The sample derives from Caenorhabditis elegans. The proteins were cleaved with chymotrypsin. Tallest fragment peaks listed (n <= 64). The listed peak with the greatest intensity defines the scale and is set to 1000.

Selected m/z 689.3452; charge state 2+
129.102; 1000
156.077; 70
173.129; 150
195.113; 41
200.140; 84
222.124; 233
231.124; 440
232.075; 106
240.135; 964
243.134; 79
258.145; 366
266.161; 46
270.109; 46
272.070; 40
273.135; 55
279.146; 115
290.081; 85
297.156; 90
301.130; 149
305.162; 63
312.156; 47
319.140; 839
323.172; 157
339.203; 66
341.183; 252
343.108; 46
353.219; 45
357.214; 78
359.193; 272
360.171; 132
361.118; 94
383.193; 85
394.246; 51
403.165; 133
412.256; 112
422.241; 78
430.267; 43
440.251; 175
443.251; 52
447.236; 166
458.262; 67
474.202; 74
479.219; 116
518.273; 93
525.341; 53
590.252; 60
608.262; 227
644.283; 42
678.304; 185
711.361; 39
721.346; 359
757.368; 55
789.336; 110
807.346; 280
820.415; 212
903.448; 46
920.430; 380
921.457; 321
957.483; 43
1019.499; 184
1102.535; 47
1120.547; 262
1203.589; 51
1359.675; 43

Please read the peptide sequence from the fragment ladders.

The neutral mass is 1376.676 Da for the 2+ precursor at m/z 689.3452.

The y-ion series, read from the C-terminus, with a start of 19.018 (water plus a proton):
y2 319.140: +300.122 = a mass that would fit H + Y, or N + W
y3 447.236: +128.096 = K
y4 518.273: +71.037 = A
y5 678.304: +160.031 = C(+57.02)
y6 807.346: +129.042 = E
y7 920.430: +113.084 = L/I
y8 1019.499: +99.069 = V
y9 1120.547: +101.048 = T
What remains between the final y ion and the whole peptide (MH+)? 257.14 = a mass that would fit A + W, or E + K, or R + T

Beginning at a proton (1.007), read the b ions from the N-terminus:
b2 258.145: +257.138 = a mass that would fit E + K, or R + T
b3 359.193: +101.048 = T
b4 458.262: +99.069 = V

Partial sequence: <257.138>TVLEC[Carbamidomethyl]AK<300.122>. I and L are not distinguished.

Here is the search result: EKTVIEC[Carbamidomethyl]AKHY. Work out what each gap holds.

257.138 = EK (calculated 257.138)
300.122 = HY (calculated 300.122)
Total: 1376.676 Da calculated, 1376.676 Da from the precursor.

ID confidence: 99%
Peak annotations:
* 200.140 = internal-AK
* 232.075 = internal-C[Carbamidomethyl]A
* 240.135 = b2-18
* 243.134 = internal-IE
* 258.145 = b2
* 266.161 = internal-KH
* 272.070 = internal-EC[Carbamidomethyl]-18
* 290.081 = internal-EC[Carbamidomethyl]
* 301.130 = y2-18
* 319.140 = y2
* 341.183 = b3-18
* 343.108 = internal-EC[Carbamidomethyl]A-18
* 359.193 = b3
* 360.171 = internal-C[Carbamidomethyl]AK
* 361.118 = internal-EC[Carbamidomethyl]A
* 403.165 = internal-IEC[Carbamidomethyl]
* 430.267 = a4
* 440.251 = b4-18
* 443.251 = internal-TVIE
* 447.236 = y3
* 458.262 = b4
* 474.202 = internal-IEC[Carbamidomethyl]A
* 518.273 = y4
* 678.304 = y5
* 789.336 = y6-18
* 807.346 = y6
* 920.430 = y7
* 1019.499 = y8
* 1102.535 = y9-18
* 1120.547 = y9